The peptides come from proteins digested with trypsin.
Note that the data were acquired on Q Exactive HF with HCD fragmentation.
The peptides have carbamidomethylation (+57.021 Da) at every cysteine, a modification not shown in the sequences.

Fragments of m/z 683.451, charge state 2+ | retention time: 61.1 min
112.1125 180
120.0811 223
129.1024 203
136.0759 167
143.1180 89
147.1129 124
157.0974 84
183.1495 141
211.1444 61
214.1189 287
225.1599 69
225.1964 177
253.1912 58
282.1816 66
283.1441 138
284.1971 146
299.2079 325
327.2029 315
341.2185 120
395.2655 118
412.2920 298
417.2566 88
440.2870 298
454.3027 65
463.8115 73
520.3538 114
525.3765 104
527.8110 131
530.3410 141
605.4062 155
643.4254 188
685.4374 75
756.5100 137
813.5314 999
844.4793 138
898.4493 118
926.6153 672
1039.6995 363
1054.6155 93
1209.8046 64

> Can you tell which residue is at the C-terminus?
Lysine (K).

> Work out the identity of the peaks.
y_1 +K = 147.1129, y_3 +NR = 417.2566, y_4 +L = 530.3410, y_5 +L = 643.4254, y_6 +L = 756.5100, y_7 +G = 813.5314, y_8 +I = 926.6153, y_8(2+) = 463.8115, y_9 +L = 1039.6995, y_9(2+) = 520.3538, y_11 +GL = 1209.8046, y_11(2+) = 605.4062, b_2 +GV = 157.0974, b_3 +G = 214.1189, b_4 +L = 327.2029, b_5 +L = 440.2870, a_2 = 129.1024, a_4 = 299.2079, a_5 = 412.2920, internal-GLL = 284.1971, internal-LLN = 341.2185, internal-LLLN = 454.3027

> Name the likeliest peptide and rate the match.
GVGLLIGLLLNRK
P(correct): 99%

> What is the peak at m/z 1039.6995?
At m/z 1039.6995 the ion is y_9, which denotes the last 9 residues (LIGLLLNRK), charge 1+.